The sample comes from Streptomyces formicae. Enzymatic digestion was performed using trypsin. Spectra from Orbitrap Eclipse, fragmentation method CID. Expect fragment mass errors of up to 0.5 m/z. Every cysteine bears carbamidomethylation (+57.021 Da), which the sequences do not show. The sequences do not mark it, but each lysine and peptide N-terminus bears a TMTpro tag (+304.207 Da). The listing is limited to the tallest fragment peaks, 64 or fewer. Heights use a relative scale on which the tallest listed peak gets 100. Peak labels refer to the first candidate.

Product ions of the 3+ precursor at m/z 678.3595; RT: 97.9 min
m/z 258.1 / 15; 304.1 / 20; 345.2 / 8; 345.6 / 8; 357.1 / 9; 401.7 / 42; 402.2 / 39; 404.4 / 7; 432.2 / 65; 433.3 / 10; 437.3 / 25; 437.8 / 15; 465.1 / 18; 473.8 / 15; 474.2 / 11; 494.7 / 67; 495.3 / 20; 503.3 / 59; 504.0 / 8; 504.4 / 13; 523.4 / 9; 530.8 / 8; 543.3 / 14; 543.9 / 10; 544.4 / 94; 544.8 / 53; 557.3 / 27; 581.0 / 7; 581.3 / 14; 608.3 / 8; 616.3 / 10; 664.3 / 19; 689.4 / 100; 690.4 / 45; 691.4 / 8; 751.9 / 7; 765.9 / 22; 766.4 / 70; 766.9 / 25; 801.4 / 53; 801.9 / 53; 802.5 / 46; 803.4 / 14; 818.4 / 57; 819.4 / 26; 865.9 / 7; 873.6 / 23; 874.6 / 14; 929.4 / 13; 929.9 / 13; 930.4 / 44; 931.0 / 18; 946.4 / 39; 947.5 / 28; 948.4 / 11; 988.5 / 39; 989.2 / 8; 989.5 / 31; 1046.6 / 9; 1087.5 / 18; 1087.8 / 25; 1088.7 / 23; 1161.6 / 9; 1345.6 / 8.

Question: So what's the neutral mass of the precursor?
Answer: Neutral mass: 2032.057 Da; formula: (m/z − 1.00728) × 3.

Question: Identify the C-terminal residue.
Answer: The residue is arginine (R).

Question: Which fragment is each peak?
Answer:
304.1 → y2 +ER
432.2 → y3 +Q
503.3 → y4 +A
818.4 → y6 +EW
946.4 → y7 +Q
473.8 → y7²⁺
523.4 → y8²⁺ +V
581.0 → y9²⁺ +D
616.3 → y10²⁺ +A
404.4 → b1 +V
873.6 → b6
437.3 → b6²⁺
988.5 → b7 +D
494.7 → b7²⁺
544.4 → b8²⁺ +V
608.3 → b9²⁺ +Q
801.9 → b12²⁺ +EWA
865.9 → b13²⁺ +Q
930.4 → b14²⁺ +E
929.4 → y7-NH3
345.2 → y5²⁺ or b4²⁺
689.4 → b4 or y5
765.9 → y13²⁺ or b11²⁺
433.3 → y3+i
819.4 → y6+i
874.6 → b6+i
947.5 → y7+i

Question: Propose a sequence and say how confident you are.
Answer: VVDALADVQEWAQER (prob. 0.99)

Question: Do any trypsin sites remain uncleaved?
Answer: Missed cleavages: none.

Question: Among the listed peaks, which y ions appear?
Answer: y2, y3, y4, y6, y7, y8, y9 and y10.

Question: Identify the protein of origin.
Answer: Probable succinyl-diaminopimelate desuccinylase (KY5_0940c, A0A291Q371), residues 222 to 236.

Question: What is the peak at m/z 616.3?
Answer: Peak m/z 616.3 -> y10²⁺: the last 10 residues (ADVQEWAQER), charge 2+.